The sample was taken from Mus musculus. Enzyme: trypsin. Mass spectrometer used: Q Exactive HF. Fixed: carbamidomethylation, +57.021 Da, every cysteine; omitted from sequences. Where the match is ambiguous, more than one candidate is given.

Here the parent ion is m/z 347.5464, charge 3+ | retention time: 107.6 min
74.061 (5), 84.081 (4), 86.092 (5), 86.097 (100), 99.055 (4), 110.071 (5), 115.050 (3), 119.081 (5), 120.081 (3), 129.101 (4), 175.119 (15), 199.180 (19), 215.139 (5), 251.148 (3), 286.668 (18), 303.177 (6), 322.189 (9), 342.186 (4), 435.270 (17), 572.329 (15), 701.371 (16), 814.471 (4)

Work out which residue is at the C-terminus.
That is arginine (R).

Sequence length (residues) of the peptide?
8 residues.

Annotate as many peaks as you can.
* 86.097 = immonium L/I
* 110.071 = immonium H
* 120.081 = immonium F
* 175.119 = y1
* 199.180 = a2
* 251.148 = internal-HI
* 286.668 = y4(2+)
* 322.189 = y2
* 342.186 = y5-H2O(2+)
* 435.270 = y3
* 572.329 = y4
* 701.371 = y5

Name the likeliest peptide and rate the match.
ILLEHIFR, probability 99%